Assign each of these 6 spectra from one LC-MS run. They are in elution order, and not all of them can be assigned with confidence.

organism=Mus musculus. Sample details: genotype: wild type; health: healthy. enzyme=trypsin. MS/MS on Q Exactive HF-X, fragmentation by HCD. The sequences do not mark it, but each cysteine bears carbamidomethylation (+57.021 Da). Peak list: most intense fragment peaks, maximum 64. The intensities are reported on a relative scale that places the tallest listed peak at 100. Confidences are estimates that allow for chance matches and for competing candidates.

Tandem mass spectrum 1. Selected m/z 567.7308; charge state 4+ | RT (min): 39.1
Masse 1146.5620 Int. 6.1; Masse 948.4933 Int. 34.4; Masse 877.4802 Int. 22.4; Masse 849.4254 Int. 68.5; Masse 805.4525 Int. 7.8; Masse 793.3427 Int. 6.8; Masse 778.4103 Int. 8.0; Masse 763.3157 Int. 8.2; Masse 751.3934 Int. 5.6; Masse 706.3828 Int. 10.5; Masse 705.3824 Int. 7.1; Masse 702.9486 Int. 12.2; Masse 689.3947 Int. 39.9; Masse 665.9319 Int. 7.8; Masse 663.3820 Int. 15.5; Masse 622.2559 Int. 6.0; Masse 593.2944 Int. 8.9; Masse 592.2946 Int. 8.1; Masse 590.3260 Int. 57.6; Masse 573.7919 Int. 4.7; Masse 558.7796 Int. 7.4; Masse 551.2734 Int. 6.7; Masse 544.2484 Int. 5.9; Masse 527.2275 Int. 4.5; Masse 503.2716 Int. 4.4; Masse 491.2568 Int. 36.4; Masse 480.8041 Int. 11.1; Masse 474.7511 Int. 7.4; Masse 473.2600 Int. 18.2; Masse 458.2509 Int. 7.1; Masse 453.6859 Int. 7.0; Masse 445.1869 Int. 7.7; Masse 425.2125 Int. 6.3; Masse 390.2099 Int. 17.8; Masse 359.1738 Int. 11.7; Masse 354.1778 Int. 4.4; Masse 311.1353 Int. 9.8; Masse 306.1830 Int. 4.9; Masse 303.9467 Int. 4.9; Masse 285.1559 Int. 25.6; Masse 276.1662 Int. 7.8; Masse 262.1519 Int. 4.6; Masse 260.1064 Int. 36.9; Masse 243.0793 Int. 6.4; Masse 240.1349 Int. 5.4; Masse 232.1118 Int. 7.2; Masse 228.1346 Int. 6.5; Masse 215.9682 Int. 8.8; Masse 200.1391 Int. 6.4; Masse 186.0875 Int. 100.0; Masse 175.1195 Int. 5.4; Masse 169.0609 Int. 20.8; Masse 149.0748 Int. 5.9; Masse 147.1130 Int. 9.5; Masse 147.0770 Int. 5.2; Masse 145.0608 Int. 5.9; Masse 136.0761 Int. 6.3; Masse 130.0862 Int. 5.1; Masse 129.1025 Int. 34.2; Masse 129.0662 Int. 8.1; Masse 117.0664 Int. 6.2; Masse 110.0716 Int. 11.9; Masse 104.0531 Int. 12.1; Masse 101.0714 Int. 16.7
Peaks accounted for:
  175.12 y1 +R
  276.17 y2 +T
  793.34 y6
  763.32 y13^2
  622.26 y16^3 +DSH
  665.93 y17^3 +M
  145.06 b2 +GS
  117.07 a2
  101.07 Imm-Q
  104.05 Imm-M
  110.07 Imm-H
  136.08 Imm-Y
Candidate: GSQMDSHSSGSNYHDSWETR [very likely, 90%]
Modified residues: none | Calculated monoisotopic mass: 2266.8934 Da | Species: Mus musculus
Probably co-isolated: GQVCVVTGASR (2+), giving b2 186.09, y2 262.15, b3 285.16, y4 390.21, b4 445.19, y5 491.26, y6 590.33, y7 689.39, y8 849.43, y9 948.49

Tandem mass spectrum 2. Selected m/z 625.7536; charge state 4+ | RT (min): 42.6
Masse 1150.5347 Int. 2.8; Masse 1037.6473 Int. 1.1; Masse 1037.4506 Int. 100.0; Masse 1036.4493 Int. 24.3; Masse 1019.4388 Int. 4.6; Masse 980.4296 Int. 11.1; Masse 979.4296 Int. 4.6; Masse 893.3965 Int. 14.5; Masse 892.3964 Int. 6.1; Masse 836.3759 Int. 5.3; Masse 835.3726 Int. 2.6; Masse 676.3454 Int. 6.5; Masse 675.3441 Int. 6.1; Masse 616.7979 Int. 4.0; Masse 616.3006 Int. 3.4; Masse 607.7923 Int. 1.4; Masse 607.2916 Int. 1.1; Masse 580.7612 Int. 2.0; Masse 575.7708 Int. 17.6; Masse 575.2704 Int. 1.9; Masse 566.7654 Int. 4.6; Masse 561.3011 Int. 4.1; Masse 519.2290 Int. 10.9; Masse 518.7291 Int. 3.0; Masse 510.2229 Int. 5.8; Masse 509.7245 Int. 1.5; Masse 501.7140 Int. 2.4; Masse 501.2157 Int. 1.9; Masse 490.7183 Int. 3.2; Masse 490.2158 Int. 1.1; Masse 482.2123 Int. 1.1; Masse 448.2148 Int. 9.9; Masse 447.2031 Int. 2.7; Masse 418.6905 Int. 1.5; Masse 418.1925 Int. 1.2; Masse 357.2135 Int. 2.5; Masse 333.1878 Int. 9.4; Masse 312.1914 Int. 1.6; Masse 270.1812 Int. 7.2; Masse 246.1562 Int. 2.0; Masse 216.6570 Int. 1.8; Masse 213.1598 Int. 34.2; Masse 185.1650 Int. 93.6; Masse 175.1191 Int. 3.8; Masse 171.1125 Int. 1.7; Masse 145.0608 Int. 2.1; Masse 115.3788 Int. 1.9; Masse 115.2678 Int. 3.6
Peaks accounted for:
  175.12 y1 +R
Candidate: GRCEDGVCVCHAGYSGEDCGVR [toss-up, 60%]
Probably co-isolated: VIGSGCNLDSAR (2+), giving b2 213.16, y2 246.16, b3 270.18, y3 333.19, b4 357.21, y4 448.21, y5 561.30, y6 675.34, y7 835.37, y8 892.40, y9 979.43, y10 1036.45

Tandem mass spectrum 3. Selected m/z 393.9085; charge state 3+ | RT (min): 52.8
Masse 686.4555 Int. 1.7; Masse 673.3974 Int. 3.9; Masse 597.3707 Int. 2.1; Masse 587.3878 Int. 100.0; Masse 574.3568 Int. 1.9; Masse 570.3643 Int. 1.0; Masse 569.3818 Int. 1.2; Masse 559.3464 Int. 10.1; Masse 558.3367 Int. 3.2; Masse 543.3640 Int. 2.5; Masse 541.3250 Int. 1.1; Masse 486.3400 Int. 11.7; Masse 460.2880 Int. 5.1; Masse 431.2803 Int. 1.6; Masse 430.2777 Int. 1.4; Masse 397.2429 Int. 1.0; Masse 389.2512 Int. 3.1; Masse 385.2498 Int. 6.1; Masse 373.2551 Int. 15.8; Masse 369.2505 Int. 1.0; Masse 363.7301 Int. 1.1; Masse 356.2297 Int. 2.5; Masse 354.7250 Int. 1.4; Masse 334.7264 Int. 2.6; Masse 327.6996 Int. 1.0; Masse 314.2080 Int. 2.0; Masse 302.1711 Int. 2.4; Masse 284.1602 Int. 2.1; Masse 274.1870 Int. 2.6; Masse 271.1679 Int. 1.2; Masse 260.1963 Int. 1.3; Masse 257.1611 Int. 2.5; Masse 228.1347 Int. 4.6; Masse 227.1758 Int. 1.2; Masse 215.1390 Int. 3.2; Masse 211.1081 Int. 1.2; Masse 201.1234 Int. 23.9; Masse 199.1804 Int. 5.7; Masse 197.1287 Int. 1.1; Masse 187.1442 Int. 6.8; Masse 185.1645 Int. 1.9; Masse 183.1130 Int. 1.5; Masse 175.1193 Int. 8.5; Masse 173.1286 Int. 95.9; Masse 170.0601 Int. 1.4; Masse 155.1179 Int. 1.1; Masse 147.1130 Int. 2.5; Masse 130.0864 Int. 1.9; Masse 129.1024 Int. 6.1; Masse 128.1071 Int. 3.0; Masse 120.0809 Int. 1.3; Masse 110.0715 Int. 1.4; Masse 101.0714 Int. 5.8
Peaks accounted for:
  147.11 y1 +K
  260.20 y2 +L
  187.14 y3^2 +L
  129.10 y1-18
  130.09 y1-17
  110.07 Imm-H
Candidate: VHKDDLVLLK [very likely, 90%]
Modified residues: none | Calculated monoisotopic mass: 1178.7023 Da | Species: Mus musculus
Probably co-isolated: TVTIVVR (2+), giving y1 175.12, b2 201.12, y2 274.19, b3 302.17, y3 373.26, y4 486.34, y5 587.39, y6 686.46

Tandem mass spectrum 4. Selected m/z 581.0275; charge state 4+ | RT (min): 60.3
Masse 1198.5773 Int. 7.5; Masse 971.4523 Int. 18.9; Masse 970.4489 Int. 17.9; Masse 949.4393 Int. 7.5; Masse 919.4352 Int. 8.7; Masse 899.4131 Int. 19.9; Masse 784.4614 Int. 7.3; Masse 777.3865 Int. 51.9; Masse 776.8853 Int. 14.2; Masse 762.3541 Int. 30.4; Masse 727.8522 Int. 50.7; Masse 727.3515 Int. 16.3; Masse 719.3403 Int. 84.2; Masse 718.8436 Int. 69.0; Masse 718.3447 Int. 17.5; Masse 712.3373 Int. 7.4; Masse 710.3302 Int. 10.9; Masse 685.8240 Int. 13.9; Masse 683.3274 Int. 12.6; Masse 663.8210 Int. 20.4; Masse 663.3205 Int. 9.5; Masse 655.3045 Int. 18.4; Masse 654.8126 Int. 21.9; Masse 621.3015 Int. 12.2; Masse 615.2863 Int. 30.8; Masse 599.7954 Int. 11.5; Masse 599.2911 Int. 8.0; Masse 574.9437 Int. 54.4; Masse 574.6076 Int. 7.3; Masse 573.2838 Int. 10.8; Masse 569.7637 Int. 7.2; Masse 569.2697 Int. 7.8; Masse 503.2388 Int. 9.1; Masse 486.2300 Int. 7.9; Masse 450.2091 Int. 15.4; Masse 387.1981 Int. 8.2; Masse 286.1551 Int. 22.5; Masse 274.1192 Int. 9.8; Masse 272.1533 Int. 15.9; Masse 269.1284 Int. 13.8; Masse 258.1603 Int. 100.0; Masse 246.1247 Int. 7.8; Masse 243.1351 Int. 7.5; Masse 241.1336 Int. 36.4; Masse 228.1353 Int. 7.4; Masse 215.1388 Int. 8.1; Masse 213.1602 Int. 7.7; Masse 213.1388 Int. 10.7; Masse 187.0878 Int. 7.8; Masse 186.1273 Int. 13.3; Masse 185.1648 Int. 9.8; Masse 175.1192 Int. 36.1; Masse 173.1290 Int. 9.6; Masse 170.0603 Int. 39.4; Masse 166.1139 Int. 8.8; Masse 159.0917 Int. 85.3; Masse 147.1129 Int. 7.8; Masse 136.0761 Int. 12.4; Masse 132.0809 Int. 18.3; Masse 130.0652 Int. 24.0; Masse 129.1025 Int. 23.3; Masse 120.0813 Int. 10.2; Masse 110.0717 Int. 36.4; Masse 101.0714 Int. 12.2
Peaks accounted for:
  175.12 y1 +R
  166.11 y2^2 +R
  272.15 y4^2 +PD
  685.82 y13^2
  503.24 y14^3 +H
  573.28 y16^3 +PL
  621.30 y18^3 +GS
  683.33 y19^3 +W
  712.34 y20^3 +S
  274.12 b2 +WS
  246.12 a2
  110.07 Imm-H
  159.09 Imm-W
Candidate: WSWGSPLHGSSSIHSGDPDRR [very likely, 90%]
Modified residues: none | Calculated monoisotopic mass: 2320.0733 Da | Species: Mus musculus
Probably co-isolated: WVQQNIAHFGGNPDR (3+), giving b2 286.16, y3 387.20, y6 615.29, y7 762.35, y8 899.41, y9 970.45

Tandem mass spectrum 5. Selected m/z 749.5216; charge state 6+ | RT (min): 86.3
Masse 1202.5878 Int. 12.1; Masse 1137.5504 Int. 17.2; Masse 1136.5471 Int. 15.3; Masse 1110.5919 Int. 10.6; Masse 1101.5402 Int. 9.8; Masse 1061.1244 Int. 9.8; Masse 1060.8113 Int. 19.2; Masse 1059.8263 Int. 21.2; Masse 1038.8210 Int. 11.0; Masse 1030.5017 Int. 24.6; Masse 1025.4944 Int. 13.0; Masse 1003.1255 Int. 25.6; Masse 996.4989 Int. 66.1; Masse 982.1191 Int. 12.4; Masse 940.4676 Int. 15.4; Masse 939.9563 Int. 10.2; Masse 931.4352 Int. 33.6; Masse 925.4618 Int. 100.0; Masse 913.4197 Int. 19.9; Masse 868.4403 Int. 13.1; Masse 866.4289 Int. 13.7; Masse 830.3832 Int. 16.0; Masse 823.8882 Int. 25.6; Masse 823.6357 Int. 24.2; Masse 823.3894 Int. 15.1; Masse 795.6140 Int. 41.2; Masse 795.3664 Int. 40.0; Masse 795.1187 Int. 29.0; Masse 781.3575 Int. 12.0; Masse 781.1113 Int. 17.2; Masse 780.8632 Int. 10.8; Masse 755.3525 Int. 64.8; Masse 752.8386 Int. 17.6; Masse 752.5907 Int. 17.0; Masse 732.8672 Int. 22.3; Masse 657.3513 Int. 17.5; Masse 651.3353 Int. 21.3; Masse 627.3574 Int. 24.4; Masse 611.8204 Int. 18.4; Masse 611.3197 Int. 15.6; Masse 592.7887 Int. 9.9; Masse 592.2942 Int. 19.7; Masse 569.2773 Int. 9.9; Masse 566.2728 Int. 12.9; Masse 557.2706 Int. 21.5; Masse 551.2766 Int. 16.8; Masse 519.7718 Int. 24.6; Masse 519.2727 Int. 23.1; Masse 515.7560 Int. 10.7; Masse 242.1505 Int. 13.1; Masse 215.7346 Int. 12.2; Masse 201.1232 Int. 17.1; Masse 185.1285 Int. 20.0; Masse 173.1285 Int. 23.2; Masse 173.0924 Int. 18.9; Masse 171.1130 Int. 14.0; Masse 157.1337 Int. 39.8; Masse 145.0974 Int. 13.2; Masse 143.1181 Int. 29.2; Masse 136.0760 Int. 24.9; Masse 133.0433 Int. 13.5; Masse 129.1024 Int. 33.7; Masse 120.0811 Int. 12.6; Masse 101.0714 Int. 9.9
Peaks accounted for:
  627.36 y5
  1101.54 y9
  551.28 y9^2
  651.34 y11^2 +SI
  732.87 y12^2 +Y
  1003.13 y25^3
  1059.83 y27^3 +GI
  185.13 b2 +AL
  830.38 b7
  931.44 b8 +T
  1030.50 b9 +V
  515.76 b9^2
  566.27 b10^2 +T
  1202.59 b11 +A
  913.42 b8-18
  557.27 b10-18^2
  592.79 b11-18^2
  157.13 a2
  242.15 internal AIG
  101.07 Imm-Q
  120.08 Imm-F
  133.04 Imm-C(cam)
  136.08 Imm-Y
Candidate: ALCDRDVTVTAIGIGDM[Oxidation]FHETHESENLYSIACDKPQQVR [very likely, 90%]
Modified residues: oxidation on M17 | Calculated monoisotopic mass: 4491.0893 Da | Species: Mus musculus

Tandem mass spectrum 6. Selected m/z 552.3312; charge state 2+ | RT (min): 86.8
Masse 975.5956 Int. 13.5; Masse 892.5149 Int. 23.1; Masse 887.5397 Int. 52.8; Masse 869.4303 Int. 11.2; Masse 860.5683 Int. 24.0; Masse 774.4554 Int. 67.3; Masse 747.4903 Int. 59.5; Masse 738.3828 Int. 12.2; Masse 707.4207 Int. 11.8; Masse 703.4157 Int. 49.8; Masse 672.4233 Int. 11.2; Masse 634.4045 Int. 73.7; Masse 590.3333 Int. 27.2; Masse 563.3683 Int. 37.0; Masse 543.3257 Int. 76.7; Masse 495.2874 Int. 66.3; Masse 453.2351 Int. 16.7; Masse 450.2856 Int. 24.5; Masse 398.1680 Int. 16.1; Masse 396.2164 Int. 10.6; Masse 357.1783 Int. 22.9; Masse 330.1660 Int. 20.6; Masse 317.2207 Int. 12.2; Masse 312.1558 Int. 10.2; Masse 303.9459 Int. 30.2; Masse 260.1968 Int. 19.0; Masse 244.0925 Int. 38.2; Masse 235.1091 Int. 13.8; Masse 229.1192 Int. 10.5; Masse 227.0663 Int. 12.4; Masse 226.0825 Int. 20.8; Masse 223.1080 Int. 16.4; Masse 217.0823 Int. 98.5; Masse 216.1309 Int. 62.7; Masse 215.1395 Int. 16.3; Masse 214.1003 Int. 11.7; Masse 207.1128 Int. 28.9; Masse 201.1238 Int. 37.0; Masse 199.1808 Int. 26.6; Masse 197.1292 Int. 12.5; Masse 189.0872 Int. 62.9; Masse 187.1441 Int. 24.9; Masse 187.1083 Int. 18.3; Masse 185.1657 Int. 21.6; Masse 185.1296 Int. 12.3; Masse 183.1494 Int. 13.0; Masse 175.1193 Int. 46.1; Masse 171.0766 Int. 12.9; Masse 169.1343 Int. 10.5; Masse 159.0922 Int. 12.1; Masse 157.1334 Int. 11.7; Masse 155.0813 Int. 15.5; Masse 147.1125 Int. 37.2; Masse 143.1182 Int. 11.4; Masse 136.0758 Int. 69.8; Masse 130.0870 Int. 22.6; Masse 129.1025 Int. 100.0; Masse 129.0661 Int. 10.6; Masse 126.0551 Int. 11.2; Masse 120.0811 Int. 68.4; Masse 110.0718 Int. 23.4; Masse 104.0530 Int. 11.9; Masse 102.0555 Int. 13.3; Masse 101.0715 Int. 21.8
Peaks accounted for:
  175.12 y1 +R
  450.29 y3 +FK
  563.37 y4 +I
  634.40 y5 +A
  747.49 y6 +L
  860.57 y7 +I
  975.60 y8 +D
  244.09 b2 +QD
  357.18 b3 +I
  226.08 b2-18
  227.07 b2-17
  453.24 b4-17
  101.07 a1
  543.33 precursor-18^2
  120.08 Imm-F
Candidate: QDILAIFKR [near certain, 99%]
Modified residues: none | Calculated monoisotopic mass: 1102.6499 Da | Species: Mus musculus
Probably co-isolated: SELALCLGLK (2+), giving y1 147.11, b2 217.08, y2 260.20, y3 317.22, b3 330.17, y5 590.33, y6 703.42, y7 774.46, y8 887.54